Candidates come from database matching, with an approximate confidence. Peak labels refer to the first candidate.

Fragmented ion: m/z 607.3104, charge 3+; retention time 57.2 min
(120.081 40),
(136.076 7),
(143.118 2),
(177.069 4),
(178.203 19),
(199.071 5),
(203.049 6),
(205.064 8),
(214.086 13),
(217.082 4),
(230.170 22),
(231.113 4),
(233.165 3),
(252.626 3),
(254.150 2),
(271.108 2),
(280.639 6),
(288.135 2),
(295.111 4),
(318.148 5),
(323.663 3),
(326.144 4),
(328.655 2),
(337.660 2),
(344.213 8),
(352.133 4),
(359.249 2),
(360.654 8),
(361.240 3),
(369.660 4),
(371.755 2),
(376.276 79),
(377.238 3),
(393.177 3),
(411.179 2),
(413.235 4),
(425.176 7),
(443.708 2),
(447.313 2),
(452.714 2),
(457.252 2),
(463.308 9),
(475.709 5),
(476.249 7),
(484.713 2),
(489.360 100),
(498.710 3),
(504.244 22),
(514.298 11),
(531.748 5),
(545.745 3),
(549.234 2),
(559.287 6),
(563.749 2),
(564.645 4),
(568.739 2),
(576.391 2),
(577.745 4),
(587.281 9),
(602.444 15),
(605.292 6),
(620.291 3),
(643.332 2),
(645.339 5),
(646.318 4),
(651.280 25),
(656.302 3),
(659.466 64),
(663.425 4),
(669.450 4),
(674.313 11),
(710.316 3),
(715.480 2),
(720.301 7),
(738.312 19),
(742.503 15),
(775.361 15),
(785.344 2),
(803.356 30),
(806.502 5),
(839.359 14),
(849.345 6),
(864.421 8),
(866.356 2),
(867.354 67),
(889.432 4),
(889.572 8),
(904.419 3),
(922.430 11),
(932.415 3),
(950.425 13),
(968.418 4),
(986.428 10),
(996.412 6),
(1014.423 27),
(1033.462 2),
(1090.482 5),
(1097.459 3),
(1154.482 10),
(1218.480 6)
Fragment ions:
  120.08 imm. F
  177.07 internal-M(+15.99)G-28
  199.07 internal-SE-18
  205.06 internal-M(+15.99)G
  217.08 internal-SE
  230.17 whole tag
  295.11 internal-FM(+15.99)
  318.15 internal-M(+15.99)GL
  344.21 b1
  352.13 internal-FM(+15.99)G
  359.25 y1-17
  376.28 y1
  476.25 a2
  489.36 y2
  504.24 b2
  587.28 b3-64
  602.44 y3
  651.28 b3
  659.47 y4
  674.31 b4-64
  710.32 a4
  720.30 b4-18
  738.31 b4
  742.50 y5-64
  803.36 b5-64
  806.50 y5
  839.36 a5
  849.35 b5-18
  867.35 b5
  889.57 y6-64
  950.43 b6-64
  986.43 a6
  996.41 b6-18
  1014.42 b6
  1097.46 b7-64
  1154.48 b8-64
  1218.48 b8
First choice: (+229.16)-NC(+57.02)M(+15.99)SEFM(+15.99)GLIK(+229.16)
ID confidence: confident, 99%
Elemental formula: C72[13C]8H132N16[15N]2O23S3; Calculated monoisotopic mass: 1818.9084 Da; Matched intensity: 71%; Backbone bonds with an ion: 10 of 10; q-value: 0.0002; From protein: Homogentisate 1,2-dioxygenase (Hgd, O09173); Protein positions: 337-347; Taxon: Mus musculus; Observed mass: 1818.909 Da; Order not fixed by the main ion series: none

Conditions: The material is from Mus musculus. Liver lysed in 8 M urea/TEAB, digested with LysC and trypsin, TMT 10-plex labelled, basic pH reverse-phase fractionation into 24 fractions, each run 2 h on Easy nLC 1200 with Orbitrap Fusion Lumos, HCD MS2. Sample conditions: run type: fraction series; material: liver; genotype: Hlcs floxed; time: 24 h fasted; tmt mix: eGFP-injected control and iCre-injected Hlcs liver knockout; fraction: 4. Cleavage enzyme: trypsin. Spectra were acquired by HCD fragmentation; the instrument was Orbitrap Fusion Lumos.